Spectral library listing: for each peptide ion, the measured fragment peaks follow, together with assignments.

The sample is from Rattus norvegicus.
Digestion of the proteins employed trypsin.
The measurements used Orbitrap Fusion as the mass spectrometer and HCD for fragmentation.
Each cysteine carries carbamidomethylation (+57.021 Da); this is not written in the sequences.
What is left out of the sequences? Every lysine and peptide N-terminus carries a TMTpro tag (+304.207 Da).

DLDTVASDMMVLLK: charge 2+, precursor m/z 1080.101
120.0809 7
136.0757 8
173.4969 18
173.5016 47
200.1384 6
230.1703 32
233.1799 11
274.1035 7 int ASD
305.2144 32 whole tag
323.2246 14
348.2567 6
351.6979 7
415.7319 6
420.2415 78 b1
424.7375 11
439.8923 6
445.3520 7
451.3199 100 y1
460.2567 20
483.8976 6
533.3240 9 b2
548.3724 8
564.4044 47 y2
648.3521 55 b3
677.4887 31 y3
731.3890 15 b4-H2O
749.3993 45 b4
764.4946 7
820.4727 14 a5
830.4554 9 b5-H2O
848.4677 35 b5
908.5942 8
919.5057 15 b6
920.5065 18
1006.5334 8 b7
1121.5632 33 b8
1252.6049 20 b9
1383.6403 16 b10
1483.7179 10
1942.4935 6
Estimated probability: 99%

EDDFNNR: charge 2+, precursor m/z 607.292
120.0809 26 immonium F
158.0924 11 y1-NH3
173.4979 5
175.1190 44 y1
230.1702 9
235.1078 4
238.0823 6
255.1088 8
262.1185 7 int FN
272.1353 21 y2-NH3
289.1618 9 y2
309.1194 4
352.1252 7
369.1517 10
386.1783 15 y3-NH3
403.2046 8 y3
434.2569 9 b1
499.1932 6
516.2197 4
533.2465 10 y4-NH3
549.2838 14 b2
550.2730 100 y4
648.2733 7 y5-NH3
664.3107 41 b3
665.3001 54 y5
763.3009 5 y6-NH3
780.3265 13 y6
811.3793 8 b4
925.4210 5 b5
1035.4152 9
1036.4164 12
1038.4254 7
1039.4260 7
1040.4305 11
1041.4346 15
1052.4404 14
1053.4395 28
1056.4510 18
1057.4536 21
1058.4580 30
Estimated probability: 99%